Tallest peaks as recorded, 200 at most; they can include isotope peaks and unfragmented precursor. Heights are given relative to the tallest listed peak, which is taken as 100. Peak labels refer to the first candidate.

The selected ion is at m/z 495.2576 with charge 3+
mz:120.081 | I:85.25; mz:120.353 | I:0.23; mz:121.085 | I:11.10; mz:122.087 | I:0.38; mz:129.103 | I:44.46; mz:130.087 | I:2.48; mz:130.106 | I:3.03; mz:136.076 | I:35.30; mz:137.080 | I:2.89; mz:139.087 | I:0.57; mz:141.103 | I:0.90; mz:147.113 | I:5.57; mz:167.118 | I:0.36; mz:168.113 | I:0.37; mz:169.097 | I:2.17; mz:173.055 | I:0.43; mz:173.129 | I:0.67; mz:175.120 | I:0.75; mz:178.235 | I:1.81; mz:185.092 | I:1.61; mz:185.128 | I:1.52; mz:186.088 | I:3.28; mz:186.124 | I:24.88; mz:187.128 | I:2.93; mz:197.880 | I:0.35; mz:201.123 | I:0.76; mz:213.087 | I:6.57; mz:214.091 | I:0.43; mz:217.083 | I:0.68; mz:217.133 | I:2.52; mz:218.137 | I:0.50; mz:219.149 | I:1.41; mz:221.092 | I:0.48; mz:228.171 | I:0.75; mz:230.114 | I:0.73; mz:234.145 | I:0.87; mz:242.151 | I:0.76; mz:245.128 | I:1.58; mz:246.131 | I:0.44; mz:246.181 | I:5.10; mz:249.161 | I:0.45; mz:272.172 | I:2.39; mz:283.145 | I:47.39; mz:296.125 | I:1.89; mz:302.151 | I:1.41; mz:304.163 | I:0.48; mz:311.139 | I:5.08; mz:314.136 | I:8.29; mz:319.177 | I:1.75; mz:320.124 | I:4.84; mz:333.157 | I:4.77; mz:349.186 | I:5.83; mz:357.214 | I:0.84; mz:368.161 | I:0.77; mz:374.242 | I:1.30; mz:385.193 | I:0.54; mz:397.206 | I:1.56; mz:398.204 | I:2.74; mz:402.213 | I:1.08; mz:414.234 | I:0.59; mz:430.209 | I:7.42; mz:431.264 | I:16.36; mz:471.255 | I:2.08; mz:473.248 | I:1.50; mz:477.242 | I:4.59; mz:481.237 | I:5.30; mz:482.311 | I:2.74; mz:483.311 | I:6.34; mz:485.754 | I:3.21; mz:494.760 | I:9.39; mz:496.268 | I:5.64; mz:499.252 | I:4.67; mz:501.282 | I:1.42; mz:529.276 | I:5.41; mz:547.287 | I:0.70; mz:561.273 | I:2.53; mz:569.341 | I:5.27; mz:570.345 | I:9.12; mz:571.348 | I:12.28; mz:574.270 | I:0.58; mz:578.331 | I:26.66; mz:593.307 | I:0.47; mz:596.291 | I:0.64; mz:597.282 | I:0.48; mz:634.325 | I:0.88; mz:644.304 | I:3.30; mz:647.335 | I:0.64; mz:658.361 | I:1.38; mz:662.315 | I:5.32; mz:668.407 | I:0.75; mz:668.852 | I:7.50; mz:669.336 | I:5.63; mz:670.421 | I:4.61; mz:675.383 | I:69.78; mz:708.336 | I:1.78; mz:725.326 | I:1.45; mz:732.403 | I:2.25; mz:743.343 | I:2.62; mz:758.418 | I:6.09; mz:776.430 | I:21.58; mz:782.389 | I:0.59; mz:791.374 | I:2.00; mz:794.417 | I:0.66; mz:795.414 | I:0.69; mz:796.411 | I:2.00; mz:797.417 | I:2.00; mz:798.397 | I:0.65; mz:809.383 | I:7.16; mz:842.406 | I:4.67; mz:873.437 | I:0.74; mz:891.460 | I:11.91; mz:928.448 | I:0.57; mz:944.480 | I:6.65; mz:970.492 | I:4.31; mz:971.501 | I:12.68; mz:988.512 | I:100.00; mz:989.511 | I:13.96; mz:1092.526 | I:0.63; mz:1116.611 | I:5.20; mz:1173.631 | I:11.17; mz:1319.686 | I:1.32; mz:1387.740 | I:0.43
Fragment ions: 147.113 y1 | 246.181 y2 | 374.242 y3 | 431.264 y4 | 578.331 y5 | 675.383 y6 | 776.430 y7 | 891.460 y8 | 988.512 y9 | 1116.611 y10 | 1173.631 y11 | 668.852 y12(2+) | 311.139 b2 | 368.161 b3 | 593.307 b5 | 708.336 b6 | 809.383 b7 | 669.336 b12(2+) | 129.103 y1-H2O | 130.087 y1-NH3 | 228.171 y2-H2O | 357.214 y3-NH3 | 414.234 y4-NH3 | 658.361 y6-NH3 | 758.418 y7-H2O | 873.437 y8-H2O | 970.492 y9-H2O | 485.754 y9-H2O(2+) | 791.374 b7-H2O | 1092.526 b10-H2O | 283.145 a2 | 185.092 int(PD-CO) | 186.088 int(GQ) | 186.124 int(GK) | 213.087 int(PD) | 217.083 int(DT) | 217.133 int(PF-CO) | 221.092 int(YG) | 245.128 int(PF) | 296.125 int(PDT-H2O) | 302.151 int(PFG) | 314.136 int(PDT) | 333.157 int(FGQ) | 349.186 int(YGK) | 398.204 int(GKPD) | 430.209 int(PFGQ) | 529.276 int(PFGQV) | 120.081 F immonium | 136.076 Y immonium | 121.085 F immonium+i | 122.087 F immonium+2i | 130.106 y1-H2O+i | 137.080 Y immonium+i | 187.128 int(GK)+i | 214.091 int(PD)+i | 218.137 int(PF-CO)+i | 246.131 int(PF)+i | 989.511 y9+i
Best candidate: FYGKPDTPFGQVK [high, 99%]
Molecular formula: C71H102N16O19
Mass error: +0.2 ppm
Intensity explained: 81%
Species: Trichoplusia ni
Precursor neutral mass: 1482.751 Da

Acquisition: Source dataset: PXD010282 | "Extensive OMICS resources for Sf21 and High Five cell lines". Species listed for the study: Spodoptera frugiperda and Trichoplusia ni. Recorded for this sample: strain: High Five; material: cells; extract: tryptic peptides, high pH reversed-phase prefractionated; method: MaxQuant Andromeda peak list, HCD FTMS. The peptides come from proteins digested with trypsin. Fragments with a clear isotope pattern were recalculated as singly charged ions.